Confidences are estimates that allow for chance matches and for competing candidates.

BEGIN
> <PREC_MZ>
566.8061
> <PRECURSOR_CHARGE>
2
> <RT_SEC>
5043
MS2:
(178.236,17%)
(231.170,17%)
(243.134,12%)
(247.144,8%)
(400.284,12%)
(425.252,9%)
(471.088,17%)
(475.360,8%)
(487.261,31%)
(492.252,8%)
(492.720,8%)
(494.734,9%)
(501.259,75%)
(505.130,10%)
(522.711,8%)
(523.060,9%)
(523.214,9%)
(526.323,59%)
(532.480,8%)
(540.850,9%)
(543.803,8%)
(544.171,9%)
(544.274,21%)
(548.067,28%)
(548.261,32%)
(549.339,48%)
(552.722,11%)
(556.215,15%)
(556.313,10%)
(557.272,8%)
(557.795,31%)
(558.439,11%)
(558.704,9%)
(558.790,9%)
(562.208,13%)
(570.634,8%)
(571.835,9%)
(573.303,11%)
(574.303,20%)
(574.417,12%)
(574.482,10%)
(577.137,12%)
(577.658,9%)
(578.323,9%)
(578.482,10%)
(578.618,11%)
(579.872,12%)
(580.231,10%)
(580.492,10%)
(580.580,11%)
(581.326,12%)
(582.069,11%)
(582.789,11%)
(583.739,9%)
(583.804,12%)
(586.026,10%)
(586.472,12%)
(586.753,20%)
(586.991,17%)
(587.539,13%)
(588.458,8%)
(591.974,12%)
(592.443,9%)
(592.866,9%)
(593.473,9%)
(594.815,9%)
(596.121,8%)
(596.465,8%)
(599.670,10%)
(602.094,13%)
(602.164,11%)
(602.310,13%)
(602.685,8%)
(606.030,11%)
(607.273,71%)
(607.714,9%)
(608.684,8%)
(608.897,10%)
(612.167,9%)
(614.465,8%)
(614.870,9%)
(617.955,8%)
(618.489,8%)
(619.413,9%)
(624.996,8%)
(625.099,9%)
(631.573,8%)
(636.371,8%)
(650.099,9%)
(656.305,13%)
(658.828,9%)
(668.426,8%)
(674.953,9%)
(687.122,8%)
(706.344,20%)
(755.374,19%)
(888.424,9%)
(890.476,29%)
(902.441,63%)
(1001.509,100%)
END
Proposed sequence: LEEFHVFVL
Assignment confidence: probable, 95%
Alternative assignments: none
Modified residues: none
Elemental formula: C56H81N11O14
Precursor mass error: +1.1 ppm
Intensity explained: 24%
Order not shown by the fragments: L1-E2, E3-H5
Annotated peaks: 231.170 -> y2, 243.134 -> b2, 492.252 -> b8-18^2, 501.259 -> b8^2, 557.795 -> p-18^2, 656.305 -> b5, 755.374 -> b6, 890.476 -> y7, 902.441 -> b7, 1001.509 -> b8

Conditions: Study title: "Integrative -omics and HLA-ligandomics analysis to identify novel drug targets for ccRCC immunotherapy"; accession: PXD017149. The sample under study is from Homo sapiens. The peptides were measured without protease digestion. Run on LTQ Orbitrap, fragmented with CID.